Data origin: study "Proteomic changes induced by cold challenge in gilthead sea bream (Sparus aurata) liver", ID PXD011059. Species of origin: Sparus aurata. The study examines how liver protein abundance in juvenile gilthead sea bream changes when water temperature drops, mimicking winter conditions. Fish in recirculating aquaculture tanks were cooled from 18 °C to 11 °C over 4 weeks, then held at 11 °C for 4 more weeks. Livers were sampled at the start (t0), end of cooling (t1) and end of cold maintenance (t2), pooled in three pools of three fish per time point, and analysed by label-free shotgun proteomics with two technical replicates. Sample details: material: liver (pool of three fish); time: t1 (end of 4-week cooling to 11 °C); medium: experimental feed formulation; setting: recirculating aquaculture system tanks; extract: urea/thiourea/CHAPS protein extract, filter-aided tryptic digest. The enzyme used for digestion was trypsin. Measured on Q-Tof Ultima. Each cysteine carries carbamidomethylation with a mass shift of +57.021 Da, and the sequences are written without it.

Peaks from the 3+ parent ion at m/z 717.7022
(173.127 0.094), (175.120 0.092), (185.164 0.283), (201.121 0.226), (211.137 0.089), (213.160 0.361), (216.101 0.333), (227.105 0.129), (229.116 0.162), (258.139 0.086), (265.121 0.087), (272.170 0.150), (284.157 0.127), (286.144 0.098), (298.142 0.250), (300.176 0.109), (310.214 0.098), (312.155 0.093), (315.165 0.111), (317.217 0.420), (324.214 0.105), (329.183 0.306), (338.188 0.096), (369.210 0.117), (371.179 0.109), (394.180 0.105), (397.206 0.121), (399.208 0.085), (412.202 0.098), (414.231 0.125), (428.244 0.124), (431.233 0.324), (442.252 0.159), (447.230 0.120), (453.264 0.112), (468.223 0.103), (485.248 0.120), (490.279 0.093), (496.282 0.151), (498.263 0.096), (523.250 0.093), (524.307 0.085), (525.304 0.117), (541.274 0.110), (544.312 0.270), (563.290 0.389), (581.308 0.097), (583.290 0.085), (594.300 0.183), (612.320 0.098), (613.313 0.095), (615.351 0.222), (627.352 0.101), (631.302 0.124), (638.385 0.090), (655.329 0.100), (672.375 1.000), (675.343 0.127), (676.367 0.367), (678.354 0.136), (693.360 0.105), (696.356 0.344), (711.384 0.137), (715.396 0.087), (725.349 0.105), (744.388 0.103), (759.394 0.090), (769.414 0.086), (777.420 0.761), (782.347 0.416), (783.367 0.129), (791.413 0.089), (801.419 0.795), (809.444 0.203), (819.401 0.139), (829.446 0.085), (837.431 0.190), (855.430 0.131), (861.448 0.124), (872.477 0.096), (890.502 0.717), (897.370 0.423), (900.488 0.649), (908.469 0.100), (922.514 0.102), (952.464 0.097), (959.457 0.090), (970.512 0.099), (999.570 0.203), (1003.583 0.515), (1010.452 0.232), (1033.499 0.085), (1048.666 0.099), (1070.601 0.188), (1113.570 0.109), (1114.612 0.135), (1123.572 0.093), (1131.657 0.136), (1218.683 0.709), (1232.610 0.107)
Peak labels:
mz,ion
175.12,y1 +R
431.23,y4 +NAA
544.31,y5 +L
615.35,y6 +A
672.38,y7 +G
801.42,y8 +E
900.49,y9 +V
999.57,y10 +V
1070.60,y11 +A
201.12,b2 +TV
711.38,b6
855.43,b8 +GS
952.46,b9 +P
447.23,b4-H2O
594.30,b5-H2O
693.36,b6-H2O
837.43,b8-H2O
173.13,a2
397.21,internal PEAV
Likeliest peptide: TVYTFVGSPEAVVEGALNAAR
Certainty: 0.99
Molecular formula: C96H151N25O31
Calculated monoisotopic mass: 2150.1008 Da
Error: -7.4 ppm
Share of listed intensity explained: 27%
Bond coverage: 13 of 20
Protein: Formimidoyltransferase-cyclodeaminase (FTCD, A0A671YZ77)
Protein positions: 47-67
Protein's organism: Sparus aurata
Precursor neutral mass: 2150.085 Da